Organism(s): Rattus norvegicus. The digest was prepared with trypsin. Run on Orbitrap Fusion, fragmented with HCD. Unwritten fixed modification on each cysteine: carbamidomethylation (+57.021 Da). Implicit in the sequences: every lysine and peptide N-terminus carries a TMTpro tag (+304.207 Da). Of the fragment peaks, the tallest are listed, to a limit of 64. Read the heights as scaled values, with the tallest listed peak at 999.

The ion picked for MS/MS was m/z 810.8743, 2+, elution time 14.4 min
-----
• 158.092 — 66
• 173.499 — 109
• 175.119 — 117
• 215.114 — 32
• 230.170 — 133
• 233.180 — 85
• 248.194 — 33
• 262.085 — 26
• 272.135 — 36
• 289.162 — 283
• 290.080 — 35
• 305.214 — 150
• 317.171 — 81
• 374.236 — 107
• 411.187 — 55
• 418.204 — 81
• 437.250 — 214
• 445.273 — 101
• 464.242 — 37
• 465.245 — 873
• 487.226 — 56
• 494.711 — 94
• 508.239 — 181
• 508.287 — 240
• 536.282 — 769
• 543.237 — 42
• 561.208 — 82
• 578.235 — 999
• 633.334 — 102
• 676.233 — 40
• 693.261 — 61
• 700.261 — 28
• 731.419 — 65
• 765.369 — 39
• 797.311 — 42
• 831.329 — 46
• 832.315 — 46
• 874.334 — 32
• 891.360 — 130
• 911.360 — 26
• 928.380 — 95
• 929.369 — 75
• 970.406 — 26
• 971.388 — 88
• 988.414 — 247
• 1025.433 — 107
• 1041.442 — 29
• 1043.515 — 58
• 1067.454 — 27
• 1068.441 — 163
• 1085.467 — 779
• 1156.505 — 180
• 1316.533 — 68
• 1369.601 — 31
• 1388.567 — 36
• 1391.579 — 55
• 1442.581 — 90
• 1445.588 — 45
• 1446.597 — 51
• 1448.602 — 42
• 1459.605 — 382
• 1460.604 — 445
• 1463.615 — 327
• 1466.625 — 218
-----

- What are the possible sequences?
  {"CAPPPTDCEGGR": 0.99}

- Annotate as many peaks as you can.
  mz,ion
175.119,y1
289.162,y3
418.204,y4
578.235,y5
693.261,y6
891.360,y8
988.414,y9
494.711,y9 2+
1085.467,y10
543.237,y10 2+
1156.505,y11
465.245,b1
536.282,b2
633.334,b3
1043.515,b7
158.092,y1-NH3
215.114,y2-NH3
272.135,y3-NH3
561.208,y5-NH3
676.233,y6-NH3
874.334,y8-NH3
970.406,y9-H2O
971.388,y9-NH3
1067.454,y10-H2O
1068.441,y10-NH3
437.250,a1
508.287,a2
262.085,CE-CO internal
290.080,CE internal
411.187,PPTD internal
508.239,PPPTD internal
700.261,PPTDCE internal
305.214,intact tag

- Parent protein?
  Serine protease HTRA1 (Htra1, Q9QZK5), residues 46 to 57.